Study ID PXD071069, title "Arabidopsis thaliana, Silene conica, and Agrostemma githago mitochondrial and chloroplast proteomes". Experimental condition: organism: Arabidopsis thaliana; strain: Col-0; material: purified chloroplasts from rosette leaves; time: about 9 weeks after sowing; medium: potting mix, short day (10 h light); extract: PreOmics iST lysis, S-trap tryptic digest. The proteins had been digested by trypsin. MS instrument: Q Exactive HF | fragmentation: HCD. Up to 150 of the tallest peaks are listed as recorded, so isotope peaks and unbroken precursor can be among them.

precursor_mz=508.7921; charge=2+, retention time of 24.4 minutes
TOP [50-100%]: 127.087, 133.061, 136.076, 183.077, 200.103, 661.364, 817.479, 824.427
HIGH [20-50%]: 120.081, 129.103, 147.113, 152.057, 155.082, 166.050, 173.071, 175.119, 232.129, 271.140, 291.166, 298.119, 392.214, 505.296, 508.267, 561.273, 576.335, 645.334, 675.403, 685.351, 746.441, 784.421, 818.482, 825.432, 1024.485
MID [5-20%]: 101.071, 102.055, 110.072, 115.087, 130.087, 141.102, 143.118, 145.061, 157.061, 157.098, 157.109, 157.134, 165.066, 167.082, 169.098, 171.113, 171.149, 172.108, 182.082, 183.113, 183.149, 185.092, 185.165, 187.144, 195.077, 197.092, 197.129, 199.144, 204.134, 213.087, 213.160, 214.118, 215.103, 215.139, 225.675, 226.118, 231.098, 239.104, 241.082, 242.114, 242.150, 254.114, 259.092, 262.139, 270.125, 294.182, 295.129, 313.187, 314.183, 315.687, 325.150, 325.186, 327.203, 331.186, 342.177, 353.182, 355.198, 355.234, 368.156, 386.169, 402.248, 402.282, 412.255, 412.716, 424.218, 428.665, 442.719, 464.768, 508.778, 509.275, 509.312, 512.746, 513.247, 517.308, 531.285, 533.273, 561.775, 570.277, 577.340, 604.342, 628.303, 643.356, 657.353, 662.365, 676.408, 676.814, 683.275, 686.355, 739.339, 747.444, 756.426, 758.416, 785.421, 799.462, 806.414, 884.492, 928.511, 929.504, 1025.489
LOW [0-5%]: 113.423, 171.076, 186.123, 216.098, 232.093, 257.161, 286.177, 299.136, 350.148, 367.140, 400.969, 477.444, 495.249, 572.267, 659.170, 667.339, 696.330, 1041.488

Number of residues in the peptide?
Its length is 11 residues.

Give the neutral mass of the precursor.
First m/z − 1.00728, then × 2: 1015.570 Da.

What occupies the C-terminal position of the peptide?
Lysine (K).

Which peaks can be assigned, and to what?
147.113	y1 +K
204.134	y2 +G
291.166	y3 +S
392.214	y4 +T
505.296	y5 +L
576.335	y6 +A
675.403	y7 +V
746.441	y8 +A
817.479	y9 +A
200.103	b2 +AQ
271.140	b3 +A
342.177	b4 +A
129.103	y1-H2O
130.087	y1-NH3
186.123	y2-H2O
799.462	y9-H2O
928.511	y10-NH3
183.077	b2-NH3
254.114	b3-NH3
325.150	b4-NH3
424.218	b5-NH3
172.108	a2
314.183	a4
242.150	AAV internal
286.177	ALT internal
313.187	AAVA internal
355.234	AVAL internal
101.071	immonium Q
577.340	y6 iso1
676.408	y7 iso1
747.444	y8 iso1
818.482	y9 iso1

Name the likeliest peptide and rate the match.
AQAAVALTSGK - 99%

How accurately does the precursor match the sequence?
Using the theoretical m/z of 508.7904, one obtains an error of +3.4 ppm.

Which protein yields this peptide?
SLH domain-containing protein (Q9LI75, Arabidopsis thaliana), residues 374 to 384; number of other genes with the same peptide: 3.

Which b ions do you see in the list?
b2, b3 and b4.

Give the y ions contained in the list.
y1, y2, y3, y4, y5, y6, y7, y8 and y9.